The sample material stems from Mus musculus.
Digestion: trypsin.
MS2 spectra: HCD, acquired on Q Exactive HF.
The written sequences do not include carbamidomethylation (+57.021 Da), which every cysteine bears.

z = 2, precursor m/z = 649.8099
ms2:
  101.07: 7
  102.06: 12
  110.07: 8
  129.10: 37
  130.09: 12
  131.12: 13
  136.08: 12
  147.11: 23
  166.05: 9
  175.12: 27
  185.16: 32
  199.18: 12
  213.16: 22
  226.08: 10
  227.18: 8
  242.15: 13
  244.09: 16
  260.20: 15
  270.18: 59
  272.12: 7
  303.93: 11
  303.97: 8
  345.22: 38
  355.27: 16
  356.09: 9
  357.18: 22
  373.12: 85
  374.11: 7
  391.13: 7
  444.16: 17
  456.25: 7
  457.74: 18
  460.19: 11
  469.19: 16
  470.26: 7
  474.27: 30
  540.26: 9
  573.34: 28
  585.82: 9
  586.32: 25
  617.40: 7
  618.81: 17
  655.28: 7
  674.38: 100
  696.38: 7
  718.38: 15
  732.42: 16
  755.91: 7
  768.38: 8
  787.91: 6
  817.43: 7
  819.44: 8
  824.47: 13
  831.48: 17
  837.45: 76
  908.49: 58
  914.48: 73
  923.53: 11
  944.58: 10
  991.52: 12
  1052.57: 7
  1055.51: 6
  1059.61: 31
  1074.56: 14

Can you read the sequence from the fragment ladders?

Neutral precursor mass: 1297.605 Da, from m/z 649.8099 at charge 2+.

The y ions, taken from the C-terminus, build up from water plus a proton (19.018):
y1 175.12: +156.10 = R
y3 345.22: +170.10 = a gap that may be A + V, or G + L/I (this step gives no order)
y4 474.27: +129.05 = E
y5 573.34: +99.07 = V
y6 674.38: +101.04 = T
y7 837.45: +163.07 = Y
y8 908.49: +71.04 = A
y9 1055.51: +147.02 = M(+15.99)
Delta (MH+ - last y): 243.10 = a gap that may be D + K, or D + Q, or E + N, or G + W (this step gives no order)

b ladder as read from the N-terminus, with a proton (1.007) as the base:
b2 244.09: +243.08 = a gap that may be D + Q, or E + N, or G + W (this step gives no order)
b3 391.13: +147.04 = M(+15.99)

From these steps alone: [243.08]M[Oxidation]AYTVE[170.10]R.

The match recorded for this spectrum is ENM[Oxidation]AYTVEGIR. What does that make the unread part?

Gap 243.08 -> EN (243.086)
Gap 170.10 -> GI (170.106)
The peptide's calculated mass is 1297.597 Da.

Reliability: 90%
Labelled peaks:
* 175.12 = y1 +R
* 345.22 = y3 +GI
* 474.27 = y4 +E
* 573.34 = y5 +V
* 674.38 = y6 +T
* 837.45 = y7 +Y
* 908.49 = y8 +A
* 1055.51 = y9 +M[Oxidation]
* 244.09 = b2 +EN
* 391.13 = b3 +M[Oxidation]
* 456.25 = y4-H2O
* 819.44 = y7-H2O
* 991.52 = y9-CH4SO
* 226.08 = b2-H2O
* 373.12 = b3-H2O
* 444.16 = b4-H2O
* 102.06 = a1
* 136.08 = imm Y